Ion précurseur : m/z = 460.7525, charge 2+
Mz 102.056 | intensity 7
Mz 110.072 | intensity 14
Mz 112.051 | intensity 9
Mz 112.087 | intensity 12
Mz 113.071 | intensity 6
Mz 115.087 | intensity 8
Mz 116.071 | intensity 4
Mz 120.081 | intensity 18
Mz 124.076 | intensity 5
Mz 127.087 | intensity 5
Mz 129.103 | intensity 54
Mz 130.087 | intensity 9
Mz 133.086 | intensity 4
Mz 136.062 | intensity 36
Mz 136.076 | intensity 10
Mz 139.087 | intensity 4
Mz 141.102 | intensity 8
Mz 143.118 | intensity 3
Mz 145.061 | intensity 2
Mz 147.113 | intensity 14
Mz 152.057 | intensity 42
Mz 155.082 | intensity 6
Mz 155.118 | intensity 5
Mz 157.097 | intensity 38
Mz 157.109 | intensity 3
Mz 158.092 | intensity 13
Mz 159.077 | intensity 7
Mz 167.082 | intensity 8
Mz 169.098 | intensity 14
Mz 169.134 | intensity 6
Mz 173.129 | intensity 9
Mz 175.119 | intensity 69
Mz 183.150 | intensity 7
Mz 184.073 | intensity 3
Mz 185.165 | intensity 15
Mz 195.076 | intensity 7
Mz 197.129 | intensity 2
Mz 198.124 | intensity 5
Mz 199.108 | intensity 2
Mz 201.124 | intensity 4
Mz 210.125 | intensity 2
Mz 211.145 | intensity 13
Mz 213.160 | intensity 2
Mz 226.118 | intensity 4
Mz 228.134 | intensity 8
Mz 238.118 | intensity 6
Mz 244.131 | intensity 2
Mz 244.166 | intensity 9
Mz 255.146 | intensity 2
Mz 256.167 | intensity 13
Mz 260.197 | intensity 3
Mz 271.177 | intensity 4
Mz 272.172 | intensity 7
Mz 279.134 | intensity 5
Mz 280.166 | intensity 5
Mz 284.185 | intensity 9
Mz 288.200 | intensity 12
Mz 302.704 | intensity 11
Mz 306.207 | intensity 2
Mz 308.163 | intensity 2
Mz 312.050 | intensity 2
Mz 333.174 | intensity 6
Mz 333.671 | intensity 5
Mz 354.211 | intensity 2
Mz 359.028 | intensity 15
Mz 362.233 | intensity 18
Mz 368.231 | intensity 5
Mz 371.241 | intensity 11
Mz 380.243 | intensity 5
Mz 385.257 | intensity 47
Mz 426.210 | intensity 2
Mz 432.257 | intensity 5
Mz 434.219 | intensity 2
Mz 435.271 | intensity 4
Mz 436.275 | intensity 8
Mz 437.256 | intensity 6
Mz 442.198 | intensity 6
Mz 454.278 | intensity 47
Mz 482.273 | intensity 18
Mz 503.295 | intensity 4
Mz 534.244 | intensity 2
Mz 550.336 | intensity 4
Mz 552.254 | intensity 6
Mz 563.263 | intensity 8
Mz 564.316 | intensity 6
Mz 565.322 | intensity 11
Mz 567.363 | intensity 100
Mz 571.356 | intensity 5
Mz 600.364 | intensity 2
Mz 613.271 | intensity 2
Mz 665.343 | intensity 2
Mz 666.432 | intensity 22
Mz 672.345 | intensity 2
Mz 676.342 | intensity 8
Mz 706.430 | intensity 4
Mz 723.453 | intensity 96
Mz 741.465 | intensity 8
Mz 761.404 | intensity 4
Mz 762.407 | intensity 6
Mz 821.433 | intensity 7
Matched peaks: 175.119 y(1) +R, 288.200 y(2) +L, 385.257 y(3) +P, 552.254 y(4) +S[+79.9663], 665.343 y(5) +I, 333.174 y(5)^2+, 821.433 y(7) +GV, 157.097 b(2) +VG, 256.167 b(3) +V, 157.109 y(1)-H2O, 158.092 y(1)-NH3, 271.177 y(2)-NH3, 368.231 y(3)-NH3, 454.278 y(4)-H3PO4, 534.244 y(4)-H2O, 567.363 y(5)-H3PO4, 284.185 y(5)-H3PO4^2+, 666.432 y(6)-H3PO4, 723.453 y(7)-H3PO4, 362.233 y(7)-H3PO4^2+, 139.087 b(2)-H2O, 129.103 a(2), 183.150 internal PL-CO, 185.165 internal VI-CO, 211.145 internal PL, 213.160 internal VI, 112.087 Imm-R-NH3
Best candidate: VGVIS[+79.9663]PLR
Confidence: 99%
Modified residues: phosphorylation on S5
Monoisotopic mass: 919.4892 Da
Error: +1.3 ppm
Explained intensity: 55%
Bond coverage: 7 of 7
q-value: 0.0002
Source protein: Thiosulfate sulfurtransferase (NCU06017, Q7S3W5)
Residues: 4-11
Taxon: Neurospora crassa
Measured neutral mass: 919.490 Da

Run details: Taxonomy: Neurospora crassa. Experimental condition: strain: FGSC 2489; genotype: wild type; medium: Vogel's salts, pre-grown on 2% sucrose; treatment: D-galacturonic acid + L-rhamnose; dose: 1 mM each; time: 2 minute; extract: IMAC phosphopeptide enrichment. Protein cleavage by trypsin. Measured on Q Exactive.